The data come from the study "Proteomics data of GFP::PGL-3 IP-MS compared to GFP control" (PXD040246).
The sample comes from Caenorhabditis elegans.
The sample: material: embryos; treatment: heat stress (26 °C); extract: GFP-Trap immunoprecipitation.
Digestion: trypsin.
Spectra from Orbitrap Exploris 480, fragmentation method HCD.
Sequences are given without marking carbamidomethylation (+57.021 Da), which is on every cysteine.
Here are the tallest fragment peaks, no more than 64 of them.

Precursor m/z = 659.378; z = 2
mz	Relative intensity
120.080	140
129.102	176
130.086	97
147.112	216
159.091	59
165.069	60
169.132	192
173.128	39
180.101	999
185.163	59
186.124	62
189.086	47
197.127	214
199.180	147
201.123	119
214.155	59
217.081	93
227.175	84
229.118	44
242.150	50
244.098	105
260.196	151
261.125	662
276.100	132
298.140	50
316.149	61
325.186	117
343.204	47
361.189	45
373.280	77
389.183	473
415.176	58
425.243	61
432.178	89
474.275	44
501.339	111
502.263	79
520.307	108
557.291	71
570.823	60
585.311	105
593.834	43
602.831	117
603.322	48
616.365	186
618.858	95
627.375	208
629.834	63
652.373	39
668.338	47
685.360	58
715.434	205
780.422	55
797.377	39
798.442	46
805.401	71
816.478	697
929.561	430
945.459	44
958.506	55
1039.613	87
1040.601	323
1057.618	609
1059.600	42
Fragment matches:
  129.102 y1-H2O
  130.086 y1-NH3
  147.112 y1
  173.128 int(TV-CO)
  197.127 b2-CH4SO
  199.180 int(IL-CO)
  201.123 int(TV)
  214.155 int(QL-CO)
  227.175 int(IL)
  242.150 int(QL)
  260.196 y2
  261.125 b2
  276.100 int(M(+15.99)Q)
  298.140 int(TVD-H2O)
  316.149 int(TVD)
  325.186 b3-CH4SO
  361.189 a3
  373.280 y3
  389.183 b3
  474.275 a4
  501.339 y4
  502.263 b4
  520.307 y9-H2O++
  585.311 b5-H2O
  602.831 y10++
  603.322 b5
  616.365 y5
  627.375 precursor-CH4SO++
  685.360 b6-NH3
  715.434 y6
  816.478 y7
  929.561 y8
  945.459 b8
  1039.613 y9-H2O
  1040.601 y9-NH3
  1057.618 y9
Match: LM(+15.99)QLTVDQILK (almost certain)
Calculated monoisotopic mass: 1316.7374 Da
Backbone bonds with an ion: 10 of 10
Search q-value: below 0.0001
From protein: Protein sepa-1 (sepa-1, G5EC37)
Location: 661-671
Protein's organism: Caenorhabditis elegans
Precursor neutral mass: 1316.741 Da
Order not fixed by the main ion series: none